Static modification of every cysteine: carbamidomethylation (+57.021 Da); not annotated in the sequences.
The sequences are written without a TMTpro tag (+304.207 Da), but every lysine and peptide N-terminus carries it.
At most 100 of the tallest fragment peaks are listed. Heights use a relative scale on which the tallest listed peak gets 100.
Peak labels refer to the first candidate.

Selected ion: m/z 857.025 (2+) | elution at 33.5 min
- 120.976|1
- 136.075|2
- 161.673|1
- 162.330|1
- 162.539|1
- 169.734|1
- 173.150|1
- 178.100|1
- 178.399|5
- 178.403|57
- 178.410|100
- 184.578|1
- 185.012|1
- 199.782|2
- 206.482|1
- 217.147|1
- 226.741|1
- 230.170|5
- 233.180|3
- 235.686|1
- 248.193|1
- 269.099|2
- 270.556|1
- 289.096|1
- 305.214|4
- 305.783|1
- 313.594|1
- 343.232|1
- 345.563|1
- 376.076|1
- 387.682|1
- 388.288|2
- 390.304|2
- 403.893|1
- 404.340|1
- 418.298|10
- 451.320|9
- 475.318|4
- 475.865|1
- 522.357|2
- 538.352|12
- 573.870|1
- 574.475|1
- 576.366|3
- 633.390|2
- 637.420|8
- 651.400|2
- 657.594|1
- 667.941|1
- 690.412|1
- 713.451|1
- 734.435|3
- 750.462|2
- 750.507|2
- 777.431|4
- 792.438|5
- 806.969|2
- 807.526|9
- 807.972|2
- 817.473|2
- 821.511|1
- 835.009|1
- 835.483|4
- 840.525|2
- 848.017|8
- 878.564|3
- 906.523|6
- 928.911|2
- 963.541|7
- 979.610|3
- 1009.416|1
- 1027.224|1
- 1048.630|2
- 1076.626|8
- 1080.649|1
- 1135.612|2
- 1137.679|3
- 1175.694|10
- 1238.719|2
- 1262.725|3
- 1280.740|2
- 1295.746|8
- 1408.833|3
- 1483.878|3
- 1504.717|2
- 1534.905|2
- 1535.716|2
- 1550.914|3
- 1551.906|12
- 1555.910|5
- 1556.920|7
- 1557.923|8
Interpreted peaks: cleaved tag at 305.214 | a1 at 390.304 | b1 at 418.298 | y1 at 451.320 | b2 at 475.318 | y2 at 538.352 | b3 at 576.366 | b4 at 633.390 | y3 at 637.420 | b5 at 734.435 | y4 at 750.507 | y5 at 807.526 | b6-18 at 817.473 | b6 at 835.483 | parent-18^2+ at 848.017 | y6 at 878.564 | b7 at 906.523 | b8 at 963.541 | y7 at 979.610 | a9 at 1048.630 | b9 at 1076.626 | y8 at 1080.649 | y9 at 1137.679 | b10 at 1175.694 | y10 at 1238.719 | b11 at 1262.725 | y11 at 1295.746
Top candidate: LGTGTTAGLVSK
Conf.: 0.99
Modifications: only the fixed ones; Chemical formula: C63[13C]14H135N15[15N]4O23; Monoisotopic mass: 1712.0329 Da; Intensity explained: 32%; Backbone bonds with an ion: 11 of 11; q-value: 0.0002; From protein: Histone-lysine N-methyltransferase ASH1L (ASH1L, Q9NR48); Protein positions: 240-251; Protein's organism: Homo sapiens; Residues the ladder does not order: none

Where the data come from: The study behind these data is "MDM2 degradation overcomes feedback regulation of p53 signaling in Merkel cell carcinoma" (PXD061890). Source species: Homo sapiens. The enzyme used for digestion was trypsin. The spectra come from Orbitrap Fusion Lumos, and fragmentation was by HCD.